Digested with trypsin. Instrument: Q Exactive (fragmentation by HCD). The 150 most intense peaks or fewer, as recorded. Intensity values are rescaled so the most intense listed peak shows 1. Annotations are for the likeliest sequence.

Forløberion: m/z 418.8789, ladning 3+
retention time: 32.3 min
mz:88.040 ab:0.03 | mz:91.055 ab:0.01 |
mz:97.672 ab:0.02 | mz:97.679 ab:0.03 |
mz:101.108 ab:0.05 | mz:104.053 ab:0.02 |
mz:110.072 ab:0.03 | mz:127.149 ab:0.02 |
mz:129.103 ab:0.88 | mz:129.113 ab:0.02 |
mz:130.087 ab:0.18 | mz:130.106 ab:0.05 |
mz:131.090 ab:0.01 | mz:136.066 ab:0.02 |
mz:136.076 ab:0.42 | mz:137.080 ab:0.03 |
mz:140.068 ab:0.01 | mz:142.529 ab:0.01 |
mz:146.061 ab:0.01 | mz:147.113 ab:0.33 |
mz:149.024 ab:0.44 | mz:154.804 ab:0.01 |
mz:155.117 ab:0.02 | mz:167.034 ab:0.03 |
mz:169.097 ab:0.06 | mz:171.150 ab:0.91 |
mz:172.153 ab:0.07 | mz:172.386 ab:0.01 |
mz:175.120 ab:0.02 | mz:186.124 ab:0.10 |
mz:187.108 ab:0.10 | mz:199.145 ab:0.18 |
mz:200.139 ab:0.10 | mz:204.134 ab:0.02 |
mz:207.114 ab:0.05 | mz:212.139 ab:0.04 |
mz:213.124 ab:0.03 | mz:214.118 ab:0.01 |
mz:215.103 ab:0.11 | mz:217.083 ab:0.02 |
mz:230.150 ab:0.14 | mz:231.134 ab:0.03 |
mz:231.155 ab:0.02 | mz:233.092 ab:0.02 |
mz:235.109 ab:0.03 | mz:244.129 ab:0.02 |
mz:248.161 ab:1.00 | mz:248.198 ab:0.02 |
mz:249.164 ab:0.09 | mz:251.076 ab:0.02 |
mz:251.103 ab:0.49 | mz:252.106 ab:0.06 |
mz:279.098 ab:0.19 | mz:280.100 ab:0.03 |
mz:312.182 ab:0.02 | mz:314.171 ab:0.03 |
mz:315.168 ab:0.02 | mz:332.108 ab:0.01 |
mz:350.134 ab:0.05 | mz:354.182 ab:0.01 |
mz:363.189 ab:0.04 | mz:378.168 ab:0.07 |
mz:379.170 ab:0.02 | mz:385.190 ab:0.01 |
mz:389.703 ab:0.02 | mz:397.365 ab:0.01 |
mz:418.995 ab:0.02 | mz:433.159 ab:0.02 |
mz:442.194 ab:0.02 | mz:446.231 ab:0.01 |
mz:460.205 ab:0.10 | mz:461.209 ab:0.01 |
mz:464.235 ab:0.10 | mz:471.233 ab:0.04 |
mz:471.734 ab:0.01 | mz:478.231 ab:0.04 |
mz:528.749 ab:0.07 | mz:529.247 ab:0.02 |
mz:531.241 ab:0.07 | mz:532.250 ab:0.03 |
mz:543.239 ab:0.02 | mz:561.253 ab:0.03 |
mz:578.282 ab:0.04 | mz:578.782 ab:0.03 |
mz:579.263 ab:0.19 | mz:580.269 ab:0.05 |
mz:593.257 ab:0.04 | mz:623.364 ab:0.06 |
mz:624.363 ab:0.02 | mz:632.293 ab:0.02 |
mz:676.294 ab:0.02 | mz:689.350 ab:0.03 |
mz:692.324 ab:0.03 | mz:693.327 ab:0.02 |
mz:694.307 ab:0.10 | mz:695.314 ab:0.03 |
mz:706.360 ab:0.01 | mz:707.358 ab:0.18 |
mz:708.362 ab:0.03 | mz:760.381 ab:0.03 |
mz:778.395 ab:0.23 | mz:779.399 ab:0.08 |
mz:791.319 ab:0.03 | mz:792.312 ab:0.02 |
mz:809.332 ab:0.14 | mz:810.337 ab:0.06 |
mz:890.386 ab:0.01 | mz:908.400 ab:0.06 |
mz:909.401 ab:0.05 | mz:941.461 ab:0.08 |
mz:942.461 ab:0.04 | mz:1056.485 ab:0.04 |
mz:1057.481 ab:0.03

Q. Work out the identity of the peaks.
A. 147.113 y1+ | 248.161 y2+ | 363.189 y3+ | 464.235 y4+ | 579.263 y5+ | 707.358 y6+ | 354.182 y6++ | 778.395 y7+ | 389.703 y7++ | 941.461 y8+ | 471.233 y8++ | 1056.485 y9+ | 528.749 y9++ | 578.282 y10++ | 199.145 b2+ | 314.171 b3+ | 129.103 y1-H2O+ | 130.087 y1-NH3+ | 230.150 y2-H2O+ | 231.134 y2-NH3+ | 561.253 y5-H2O+ | 689.350 y6-H2O+ | 760.381 y7-H2O+ | 171.150 a2+ | 187.108 int(VD-CO) | 200.139 int(AK) | 207.114 int(YA-CO) | 215.103 int(VD) | 217.083 int(DT) | 235.109 int(YA) | 244.129 int(KD) | 251.103 int(DY-CO) | 279.098 int(DY) | 315.168 int(AKD) | 332.108 int(DTD) | 350.134 int(DYA) | 378.168 int(VDY) | 433.159 int(DTDT) | 460.205 int(KDTD) | 478.231 int(DYAK) | 88.040 imm(D) | 101.108 imm(K) | 136.076 imm(Y) | 130.106 y1-H2O+ 13C | 131.090 y1-NH3+ 13C | 137.080 imm(Y) 13C | 172.153 a2+ 13C | 231.155 y2-H2O+ 13C | 249.164 y2+ 13C | 252.106 int(DY-CO) 13C | 280.100 int(DY) 13C | 379.170 int(VDY) 13C | 461.209 int(KDTD) 13C | 471.734 y8++ 13C | 529.247 y9++ 13C | 578.782 y10++ 13C | 580.269 y5+ 13C | 708.362 y6+ 13C | 779.399 y7+ 13C | 942.461 y8+ 13C | 1057.481 y9+ 13C

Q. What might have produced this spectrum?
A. {"VVDYAKDTDTK": 0.99}

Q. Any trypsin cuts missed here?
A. Cleavage was missed after K6, for a total of 1.

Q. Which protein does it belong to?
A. Uncharacterized protein (LtaPh_3307500, A0A640KQZ2, Leishmania tarentolae), residues 180 to 190.

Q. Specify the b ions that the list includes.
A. b2 and b3.

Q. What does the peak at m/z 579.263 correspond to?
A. The m/z 579.263 peak is y5+, meaning the last 5 residues (DTDTK), charge 1+.